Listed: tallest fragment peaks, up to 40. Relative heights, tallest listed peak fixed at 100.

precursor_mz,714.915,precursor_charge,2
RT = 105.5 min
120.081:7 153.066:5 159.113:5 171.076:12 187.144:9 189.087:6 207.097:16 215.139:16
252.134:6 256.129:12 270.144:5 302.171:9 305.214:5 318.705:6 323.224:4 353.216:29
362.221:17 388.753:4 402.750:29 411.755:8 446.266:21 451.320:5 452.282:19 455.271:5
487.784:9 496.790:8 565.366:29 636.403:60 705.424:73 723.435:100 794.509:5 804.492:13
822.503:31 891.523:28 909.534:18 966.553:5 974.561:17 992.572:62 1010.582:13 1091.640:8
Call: (tmtpro)-FLASVSTVLTS
Match probability: 99%
Not ruled out: none
Modified residues: a TMTpro tag on the N-terminus; Molecular formula: C59[13C]7H110N12[15N]2O20; Calculated monoisotopic mass: 1427.8196 Da; Bonds covered: 8 of 10; Observed mass: 1427.815 Da; Cleavage: one end was not made by the enzyme; Stretches of unproven order: V8-L9, T10-S11
Ions assigned:
- 120.081: immonium F
- 187.144: internal-LT-CO
- 189.087: y2-H2O
- 207.097: y2
- 215.139: internal-LT
- 302.171: y3-H2O
- 305.214: tag ion
- 452.282: b1
- 565.366: b2
- 636.403: b3
- 705.424: b4-H2O
- 723.435: b4
- 794.509: a5
- 804.492: b5-H2O
- 822.503: b5
- 891.523: b6-H2O
- 909.534: b6
- 992.572: b7-H2O
- 1010.582: b7
- 1091.640: b8-H2O

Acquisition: Material from Homo sapiens was analysed. The digesting enzyme was trypsin. Acquired on Orbitrap Exploris 480 with HCD.